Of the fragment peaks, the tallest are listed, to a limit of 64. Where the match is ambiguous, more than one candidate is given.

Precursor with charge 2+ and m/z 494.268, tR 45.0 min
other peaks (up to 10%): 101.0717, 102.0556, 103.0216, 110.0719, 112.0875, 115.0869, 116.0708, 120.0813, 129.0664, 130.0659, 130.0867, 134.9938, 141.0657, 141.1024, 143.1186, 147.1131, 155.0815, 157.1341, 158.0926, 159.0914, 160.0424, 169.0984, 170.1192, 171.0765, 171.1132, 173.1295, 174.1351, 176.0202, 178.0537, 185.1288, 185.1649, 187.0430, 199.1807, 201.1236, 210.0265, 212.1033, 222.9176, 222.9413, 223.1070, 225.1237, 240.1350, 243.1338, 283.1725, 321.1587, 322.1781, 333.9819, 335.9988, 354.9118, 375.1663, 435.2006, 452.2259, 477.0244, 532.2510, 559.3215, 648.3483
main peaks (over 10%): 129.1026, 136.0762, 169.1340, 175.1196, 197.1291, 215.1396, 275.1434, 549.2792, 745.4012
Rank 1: ELPVPNYR
How sure: firm
Modifications: none
Elemental formula: C45H70N12O13
Intensity explained: 73%
Backbone bonds with an ion: 5 of 7
Source protein: Rho GTPase-activating protein 30 (ARHGAP30, Q7Z6I6)
Residues the ladder does not order: E1-L2, N6-Y7
Fragment assignments: 102.0556 -> a_1, 112.0875 -> immonium R-NH3, 136.0762 -> immonium Y, 158.0926 -> y_1-NH3, 169.1340 -> internal PV-CO, 175.1196 -> y_1, 197.1291 -> internal PV, 212.1033 -> internal PN, 215.1396 -> a_2, 225.1237 -> b_2-H2O, 243.1338 -> b_2, 275.1434 -> y_4(2+), 321.1587 -> y_2-NH3, 322.1781 -> b_3-H2O, 375.1663 -> internal PNY, 435.2006 -> y_3-NH3, 452.2259 -> y_3, 532.2510 -> y_4-NH3, 549.2792 -> y_4, 648.3483 -> y_5, 745.4012 -> y_6

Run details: Sampled organism(s): Homo sapiens. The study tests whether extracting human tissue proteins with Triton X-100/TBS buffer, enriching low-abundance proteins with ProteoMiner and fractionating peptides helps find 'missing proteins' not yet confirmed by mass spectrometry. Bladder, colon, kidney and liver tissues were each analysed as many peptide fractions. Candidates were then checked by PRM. The sample: material: colon tissue; method: LC-MS/MS, Q Exactive HF. The proteins were cleaved with trypsin. Fragmentation was done with HCD.